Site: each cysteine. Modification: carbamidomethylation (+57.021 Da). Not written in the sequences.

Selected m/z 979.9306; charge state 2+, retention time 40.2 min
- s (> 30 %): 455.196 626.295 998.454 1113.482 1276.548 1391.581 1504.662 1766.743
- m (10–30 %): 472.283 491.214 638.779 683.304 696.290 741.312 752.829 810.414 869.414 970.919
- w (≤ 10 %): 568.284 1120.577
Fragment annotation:
626.295 → y5
741.312 → y6 +D
869.414 → y7 +K
998.454 → y8 +E
1113.482 → y9 +D
1276.548 → y10 +Y
638.779 → y10(2+)
1391.581 → y11 +D
696.290 → y11(2+)
1504.662 → y12 +L
752.829 → y12(2+)
455.196 → b4
568.284 → b5 +L
683.304 → b6 +D
491.214 → y8-17(2+)
1766.743 → b15-18
970.919 → precursor-18(2+)
Peptide: IGFDLDYDEKDSSYNR with a sodium ion in place of a proton (+21.982 Da); the site is not settled
Assignment confidence: probable, 90%
Runners-up: none
Measured neutral mass: 1957.847 Da

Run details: Taxonomy: Arabidopsis thaliana. Experimental condition: material: rosette leaf, StrepTactin affinity eluate. Protein cleavage by trypsin. Acquired on Q Exactive.